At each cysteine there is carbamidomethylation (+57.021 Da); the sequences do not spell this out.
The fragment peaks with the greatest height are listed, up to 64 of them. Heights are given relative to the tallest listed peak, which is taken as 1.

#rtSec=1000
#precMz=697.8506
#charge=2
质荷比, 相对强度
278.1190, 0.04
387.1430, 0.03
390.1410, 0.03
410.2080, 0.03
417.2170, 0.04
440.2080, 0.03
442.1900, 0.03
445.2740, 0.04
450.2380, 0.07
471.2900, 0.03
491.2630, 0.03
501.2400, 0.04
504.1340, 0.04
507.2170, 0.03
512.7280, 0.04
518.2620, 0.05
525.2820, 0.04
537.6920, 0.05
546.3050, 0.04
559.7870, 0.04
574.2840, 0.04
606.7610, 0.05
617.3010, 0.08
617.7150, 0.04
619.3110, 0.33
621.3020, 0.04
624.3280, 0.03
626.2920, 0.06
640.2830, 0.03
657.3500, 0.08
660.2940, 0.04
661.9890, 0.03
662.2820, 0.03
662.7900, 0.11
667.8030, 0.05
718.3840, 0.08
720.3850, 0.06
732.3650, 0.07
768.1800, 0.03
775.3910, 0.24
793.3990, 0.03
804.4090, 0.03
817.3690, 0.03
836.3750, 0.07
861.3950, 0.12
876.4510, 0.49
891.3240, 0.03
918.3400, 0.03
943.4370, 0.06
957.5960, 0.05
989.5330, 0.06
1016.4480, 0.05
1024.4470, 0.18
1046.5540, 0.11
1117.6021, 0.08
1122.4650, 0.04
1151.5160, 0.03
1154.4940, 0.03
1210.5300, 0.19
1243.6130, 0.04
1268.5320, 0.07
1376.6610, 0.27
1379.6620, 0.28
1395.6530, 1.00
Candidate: YNAGLTGVTTGQGR
Confidence: 0.99
Modified residues: none; Theoretical neutral mass: 1393.6950 Da; Intensity explained: 28%; Bond coverage: 9 of 13; Protein: Galactose oxidase (PDIGIT_LOCUS13234, A0A9W4UPS5); Location: 393-406; Species: Periconia digitata; Observed mass: 1393.687 Da; Order not shown by the fragments: Y1-N2, G11-R14
Annotated peaks: 278.1190 = b_2, 417.2170 = y_4, 501.2400 = b_5-18, 518.2620 = y_5, 619.3110 = y_6, 660.2940 = b_7-17, 718.3840 = y_7, 775.3910 = y_8, 876.4510 = y_9, 989.5330 = y_10, 1046.5540 = y_11, 1117.6021 = y_12

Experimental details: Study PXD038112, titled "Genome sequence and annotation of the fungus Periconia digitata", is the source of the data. Derived from Periconia digitata. Conditions of this sample: strain: Y3 (CNCM I-4278); material: mycelium. Protease: trypsin. Instrument: timsTOF Pro.